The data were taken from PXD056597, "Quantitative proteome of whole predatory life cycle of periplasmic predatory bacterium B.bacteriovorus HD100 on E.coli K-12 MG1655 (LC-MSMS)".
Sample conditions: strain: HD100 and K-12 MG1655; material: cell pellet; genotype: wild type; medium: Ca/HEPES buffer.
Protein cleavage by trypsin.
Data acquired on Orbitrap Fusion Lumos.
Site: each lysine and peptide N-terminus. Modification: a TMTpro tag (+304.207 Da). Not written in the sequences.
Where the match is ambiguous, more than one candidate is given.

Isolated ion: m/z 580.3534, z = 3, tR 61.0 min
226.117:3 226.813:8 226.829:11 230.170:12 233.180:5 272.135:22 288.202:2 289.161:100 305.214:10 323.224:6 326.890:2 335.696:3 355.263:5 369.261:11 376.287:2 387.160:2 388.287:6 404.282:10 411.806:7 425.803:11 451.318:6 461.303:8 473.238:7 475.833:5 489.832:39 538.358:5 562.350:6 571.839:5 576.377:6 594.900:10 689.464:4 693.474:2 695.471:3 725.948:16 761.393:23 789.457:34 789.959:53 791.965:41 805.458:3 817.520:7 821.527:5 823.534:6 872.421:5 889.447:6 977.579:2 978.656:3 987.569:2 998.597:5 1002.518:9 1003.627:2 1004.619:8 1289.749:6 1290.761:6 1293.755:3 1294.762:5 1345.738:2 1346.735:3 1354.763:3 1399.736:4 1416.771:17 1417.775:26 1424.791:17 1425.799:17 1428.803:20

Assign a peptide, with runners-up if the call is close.
1. KIQPLFDNR (high)

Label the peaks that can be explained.
| m/z | ion |
|---|---|
| 272.14 | y2-NH3 |
| 289.16 | y2 |
| 305.21 | tag ion |
| 369.26 | b1²⁺ |
| 387.16 | y3-NH3 |
| 425.80 | b2²⁺ |
| 473.24 | int(PLFD) |
| 489.83 | b3²⁺ |
| 538.36 | b4²⁺ |
| 594.90 | b5²⁺ |
| 725.95 | b7²⁺ |
| 761.39 | y6 |
| 872.42 | y7-NH3 |
| 889.45 | y7 |
| 978.66 | b3 |

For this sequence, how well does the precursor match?
Using the theoretical m/z of 580.3535, one obtains an error of -0.2 ppm.

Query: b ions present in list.
b1, b2, b3, b4, b5 and b7.

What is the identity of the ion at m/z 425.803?
The ion at m/z 425.803 is b2²⁺, corresponding to the first 2 residues (KI), charge 2+.

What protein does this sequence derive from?
Cis/trans isomerase (cti, Q6MMH8), residues 58 to 66.